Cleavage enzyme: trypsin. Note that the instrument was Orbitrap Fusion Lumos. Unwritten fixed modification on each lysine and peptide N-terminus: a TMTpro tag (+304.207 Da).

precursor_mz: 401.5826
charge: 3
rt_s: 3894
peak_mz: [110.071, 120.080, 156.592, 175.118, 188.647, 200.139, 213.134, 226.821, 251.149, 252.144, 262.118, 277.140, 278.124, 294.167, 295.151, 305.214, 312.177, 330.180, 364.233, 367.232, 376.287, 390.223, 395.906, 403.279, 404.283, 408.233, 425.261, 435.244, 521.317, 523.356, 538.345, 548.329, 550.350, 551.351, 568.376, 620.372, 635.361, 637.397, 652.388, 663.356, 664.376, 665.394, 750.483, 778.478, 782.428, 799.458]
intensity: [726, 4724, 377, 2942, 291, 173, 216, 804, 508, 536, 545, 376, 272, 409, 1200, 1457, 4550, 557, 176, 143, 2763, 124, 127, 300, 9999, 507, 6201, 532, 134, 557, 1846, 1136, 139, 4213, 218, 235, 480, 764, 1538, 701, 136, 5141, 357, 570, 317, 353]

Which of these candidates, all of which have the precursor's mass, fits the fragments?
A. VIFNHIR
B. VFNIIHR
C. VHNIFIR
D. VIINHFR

B, which is VFNIIHR.

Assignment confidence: 99%
Assignments: {"imm H": 110.07, "imm F": 120.08, "y2++": 156.59, "y1": 175.12, "y3++": 213.13, "int. IH": 251.15, "int. FN": 262.12, "y2-H2O": 294.17, "y2-NH3": 295.15, "cleaved tag": 305.21, "y2": 312.18, "int. IIH": 364.23, "a1": 376.29, "prec-NH3+++": 395.91, "b1": 404.28, "y3-NH3": 408.23, "y3": 425.26, "y4-NH3": 521.32, "a2": 523.36, "y4": 538.35, "b2": 551.35, "y5-NH3": 635.36, "a3": 637.40, "y5": 652.39, "b3": 665.39, "a4": 750.48, "b4": 778.48, "y6-NH3": 782.43, "y6": 799.46}